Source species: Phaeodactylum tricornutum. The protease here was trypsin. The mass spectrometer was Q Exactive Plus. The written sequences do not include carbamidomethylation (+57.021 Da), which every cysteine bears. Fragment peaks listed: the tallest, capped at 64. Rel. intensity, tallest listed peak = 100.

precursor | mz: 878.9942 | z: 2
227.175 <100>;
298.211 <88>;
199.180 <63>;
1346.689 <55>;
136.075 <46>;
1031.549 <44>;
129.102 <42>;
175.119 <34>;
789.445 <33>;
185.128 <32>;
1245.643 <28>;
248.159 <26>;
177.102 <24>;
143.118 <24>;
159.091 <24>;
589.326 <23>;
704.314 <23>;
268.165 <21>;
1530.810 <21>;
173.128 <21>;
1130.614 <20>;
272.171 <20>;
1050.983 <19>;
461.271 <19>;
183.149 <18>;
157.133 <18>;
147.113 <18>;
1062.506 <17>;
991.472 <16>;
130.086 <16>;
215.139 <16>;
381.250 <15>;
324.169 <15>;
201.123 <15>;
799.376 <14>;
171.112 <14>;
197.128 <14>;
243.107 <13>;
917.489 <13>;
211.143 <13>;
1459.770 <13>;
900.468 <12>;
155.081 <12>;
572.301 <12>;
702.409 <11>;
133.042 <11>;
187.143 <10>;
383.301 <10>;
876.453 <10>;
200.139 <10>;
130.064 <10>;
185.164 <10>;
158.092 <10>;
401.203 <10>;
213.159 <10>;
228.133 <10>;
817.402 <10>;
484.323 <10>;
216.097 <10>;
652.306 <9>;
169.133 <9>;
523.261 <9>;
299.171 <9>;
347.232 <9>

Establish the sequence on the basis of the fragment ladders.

The 2+ precursor at m/z 878.9942 corresponds to a neutral mass of 1755.974 Da.

We read the y series from the C-terminus, starting from water plus a proton (19.018):
y1 147.113: +128.095 = K
y2 248.159: +101.046 = T
y3 347.232: +99.073 = V
y4 461.271: +114.039 = N
y5 589.326: +128.055 = Q
y6 702.409: +113.083 = L/I
y7 789.445: +87.036 = S
y9 1031.549: +242.104 = a gap that could be N + Q
y10 1130.614: +99.065 = V
y11 1245.643: +115.029 = D
y12 1346.689: +101.046 = T
y13 1459.770: +113.081 = L/I
y14 1530.810: +71.040 = A
MH+ - last y ion: 226.17 = maybe L/I + L/I

From the N-terminus, the b series, with one proton (1.007) as its origin:
b2 227.175: +226.168 = maybe L/I + L/I
b3 298.211: +71.036 = A

Reading, N- to C-terminus: <gap 226.168>ALTDV<gap 242.104>SLQNVTK (unresolved stretches are given as masses). L is written for L/I.

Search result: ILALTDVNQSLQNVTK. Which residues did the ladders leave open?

The gap of 226.168 is IL, calculated 226.168.
The gap of 242.104 is NQ, calculated 242.102.
Its calculated mass is 1755.973 Da, and the precursor gives 1755.974.

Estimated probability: 0.99
Explained peaks: b2 (227.18); b3 (298.21); a2 (199.18); y12 (1346.69); y9 (1031.55); y1-H2O (129.10); y7 (789.45); int(LA) (185.13); y11 (1245.64); y2 (248.16); y5 (589.33); y14 (1530.81); int(SL-CO) (173.13); y10 (1130.61); y4 (461.27); int(LA-CO) (157.13); y1 (147.11); y1-NH3 (130.09); int(LT) (215.14); int(SL) (201.12); int(LT-H2O) (197.13); int(NQ) (243.11); y13 (1459.77); y8-NH3 (900.47); y5-NH3 (572.30); y6 (702.41); int(LT-CO) (187.14); int(ALTD) (401.20); int(QS) (216.10); y3 (347.23)